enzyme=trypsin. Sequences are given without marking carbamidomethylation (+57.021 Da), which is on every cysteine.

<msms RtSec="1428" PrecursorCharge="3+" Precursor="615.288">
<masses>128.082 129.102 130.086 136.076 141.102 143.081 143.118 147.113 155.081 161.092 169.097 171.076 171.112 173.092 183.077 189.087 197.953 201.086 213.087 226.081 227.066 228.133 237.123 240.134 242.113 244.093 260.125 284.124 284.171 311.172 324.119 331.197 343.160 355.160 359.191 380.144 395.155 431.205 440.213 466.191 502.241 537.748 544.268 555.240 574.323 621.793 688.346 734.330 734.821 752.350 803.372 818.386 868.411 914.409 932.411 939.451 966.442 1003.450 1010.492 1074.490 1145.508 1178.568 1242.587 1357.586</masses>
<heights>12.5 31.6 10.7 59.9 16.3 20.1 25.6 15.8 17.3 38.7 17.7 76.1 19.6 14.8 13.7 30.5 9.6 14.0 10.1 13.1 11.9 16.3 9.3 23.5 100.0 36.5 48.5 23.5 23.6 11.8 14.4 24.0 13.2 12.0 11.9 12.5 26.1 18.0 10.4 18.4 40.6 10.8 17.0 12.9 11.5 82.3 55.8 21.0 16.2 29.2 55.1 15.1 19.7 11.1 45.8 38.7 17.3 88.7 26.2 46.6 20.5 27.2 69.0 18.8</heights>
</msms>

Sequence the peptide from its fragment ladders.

With a charge of 3+, the precursor at m/z 615.288 amounts to 1842.842 Da as a neutral molecule.

y ladder, read from the C-terminal end, beginning with water plus a proton (19.018):
y1 147.113: +128.095 = K
y2 284.171: +137.058 = H
y3 431.205: +147.034 = M(+15.99)
y4 502.241: +71.036 = A
y6 688.346: +186.105 = a gap that fits S + V (order open)
y7 803.372: +115.026 = D
y8 932.411: +129.039 = E
y9 1003.450: +71.039 = A
y10 1074.490: +71.040 = A
y11 1145.508: +71.018 = A
y13 1357.586: +212.078 = a gap that fits D + P (order open)
Intact peptide (MH+) less the final y ion: 486.26 = a gap (residues unknown)

For the b series, read from the N-terminus and start from a proton (1.007):
b2 189.087: +188.080 = a gap that fits G + M, or S + T (order open)
b3 260.125: +71.038 = A
b4 359.191: +99.066 = V

Given the precursor mass, the b ion at 359.191 and the y ion at 1357.586 break bonds that are 128.08 apart: Q

That gives (188.080 Da)AVQ(212.078 Da)AAAED(186.105 Da)AM(+15.99)HK; these steps do not settle the rest.

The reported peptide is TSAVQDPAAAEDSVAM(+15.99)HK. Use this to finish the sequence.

188.080 Da is TS, whose residues add up to 188.080.
212.078 Da is DP, whose residues add up to 212.080.
186.105 Da is SV, whose residues add up to 186.100.
Calculated mass 1842.842 Da; observed 1842.842 Da.

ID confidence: very strong, 99%
Annotation: 147.113 -> y1 +K; 284.171 -> y2 +H; 431.205 -> y3 +M(+15.99); 502.241 -> y4 +A; 688.346 -> y6 +SV; 803.372 -> y7 +D; 932.411 -> y8 +E; 1003.450 -> y9 +A; 1074.490 -> y10 +A; 537.748 -> y10²⁺; 1145.508 -> y11 +A; 1242.587 -> y12 +P; 621.793 -> y12²⁺; 1357.586 -> y13 +D; 189.087 -> b2 +TS; 260.125 -> b3 +A; 359.191 -> b4 +V; 129.102 -> y1-H2O; 130.086 -> y1-NH3; 868.411 -> y8-CH4SO; 914.409 -> y8-H2O; 939.451 -> y9-CH4SO; 1010.492 -> y10-CH4SO; 734.330 -> y14-H2O²⁺; 734.821 -> y14-NH3²⁺; 171.076 -> b2-H2O; 242.113 -> b3-H2O; 752.350 -> b8-H2O; 161.092 -> a2; 331.197 -> a4; 141.102 -> internal-PA-CO; 143.081 -> internal-AA; 143.118 -> internal-AV-CO; 169.097 -> internal-PA; 171.112 -> internal-AV; 173.092 -> internal-AE-CO; 183.077 -> internal-AE-H2O; 201.086 -> internal-AE; 213.087 -> internal-DP; 228.133 -> internal-VQ; 240.134 -> internal-PAA; 244.093 -> internal-QD; 284.124 -> internal-DPA; 311.172 -> internal-PAAA; 343.160 -> internal-VQD; 355.160 -> internal-DPAA; 440.213 -> internal-VQDP; 555.240 -> internal-PAAAED